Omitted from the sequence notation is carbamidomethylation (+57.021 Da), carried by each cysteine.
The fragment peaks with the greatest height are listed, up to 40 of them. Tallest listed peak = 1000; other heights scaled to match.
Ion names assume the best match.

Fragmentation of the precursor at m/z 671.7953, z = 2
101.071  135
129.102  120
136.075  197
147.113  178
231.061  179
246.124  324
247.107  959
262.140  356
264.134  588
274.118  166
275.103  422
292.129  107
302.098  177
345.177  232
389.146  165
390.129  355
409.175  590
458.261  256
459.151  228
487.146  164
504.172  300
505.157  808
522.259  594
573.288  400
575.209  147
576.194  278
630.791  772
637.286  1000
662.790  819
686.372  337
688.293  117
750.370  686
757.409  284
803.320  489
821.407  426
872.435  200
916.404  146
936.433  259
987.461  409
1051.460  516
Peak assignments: y1 +K (147.113), y2 +D (262.140), y3 +M[Oxidation] (409.175), y4 +I (522.259), y5 +D (637.286), y6 +L (750.370), y7 +A (821.407), y8 +D (936.433), y9 +D (1051.460), b2 +QY (292.129), y1-H2O (129.102), y3-CH4SO (345.177), y4-CH4SO (458.261), y5-CH4SO (573.288), y6-CH4SO (686.372), y7-CH4SO (757.409), y8-CH4SO (872.435), y9-CH4SO (987.461), b2-H2O (274.118), b2-NH3 (275.103), b3-H2O (389.146), b3-NH3 (390.129), b4-H2O (504.172), b4-NH3 (505.157), b5-H2O (575.209), b5-NH3 (576.194), b6-H2O (688.293), b7-H2O (803.320), b8-H2O (916.404), a1 (101.071), a2 (264.134), precursor-H2O^2+ (662.790), internal DD (231.061), internal DDA (302.098), imm(Y) (136.075)
Top candidate: QYDDALDIM[Oxidation]DK
Probability correct: 99%
Monoisotopic mass: 1341.5758 Da | Precursor mass error: +0.1 ppm | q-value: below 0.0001 | Precursor neutral mass: 1341.576 Da | Residues whose order the peaks leave open: Q1-Y2

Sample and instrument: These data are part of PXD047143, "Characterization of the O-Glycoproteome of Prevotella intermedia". This one is from Prevotella intermedia ATCC 25611 = DSM 20706. The sample: strain: ATCC 25611. The digest was prepared with trypsin. Acquired on Orbitrap Fusion Lumos.